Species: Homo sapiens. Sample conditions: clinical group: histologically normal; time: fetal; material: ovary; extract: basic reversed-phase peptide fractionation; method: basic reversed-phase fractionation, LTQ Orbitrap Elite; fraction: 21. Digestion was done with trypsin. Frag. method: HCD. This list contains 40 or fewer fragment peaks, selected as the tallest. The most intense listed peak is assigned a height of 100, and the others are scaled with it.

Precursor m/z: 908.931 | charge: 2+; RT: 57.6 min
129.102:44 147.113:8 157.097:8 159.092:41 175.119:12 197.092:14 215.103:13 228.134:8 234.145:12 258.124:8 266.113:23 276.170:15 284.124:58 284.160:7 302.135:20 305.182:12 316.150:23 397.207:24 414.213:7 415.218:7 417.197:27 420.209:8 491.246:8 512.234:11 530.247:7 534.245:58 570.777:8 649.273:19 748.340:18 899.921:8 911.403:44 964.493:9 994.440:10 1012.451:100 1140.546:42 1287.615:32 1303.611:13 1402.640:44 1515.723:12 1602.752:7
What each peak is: 175.119 [y1 +R] | 534.245 [y4 +QAC[Carbamidomethyl]] | 649.273 [y5 +D] | 748.340 [y6 +V] | 911.403 [y7 +Y] | 1012.451 [y8 +T] | 1140.546 [y9 +K] | 570.777 [y9 2+] | 1287.615 [y10 +F] | 1402.640 [y11 +D] | 1515.723 [y12 +L] | 1602.752 [y13 +S] | 215.103 [b2 +[Acetyl]-AT] | 302.135 [b3 +S] | 415.218 [b4 +L] | 530.247 [b5 +D] | 994.440 [y8-H2O] | 197.092 [b2-H2O] | 284.124 [b3-H2O] | 397.207 [b4-H2O] | 512.234 [b5-H2O] | 899.921 [p-H2O 2+] | 276.170 [int FK] | 316.150 [int SLD] | 417.197 [int TSLD]
Plausible peptides:
1) [Acetyl]-ATSLDFKTYVDQAC[Carbamidomethyl]R, probability 0.99
Modifications: acetylation on the N-terminus and carbamidomethylation on C14 | Formula: C78H121N21O27S | Matched intensity: 75% | Source protein: NTF2-related export protein 2 (NXT2, Q9NPJ8) | Position in protein: 2-16 | Protein's organism: Homo sapiens | Measured neutral mass: 1815.847 Da | Residues the ladder does not order: A1-T2, Q12-C14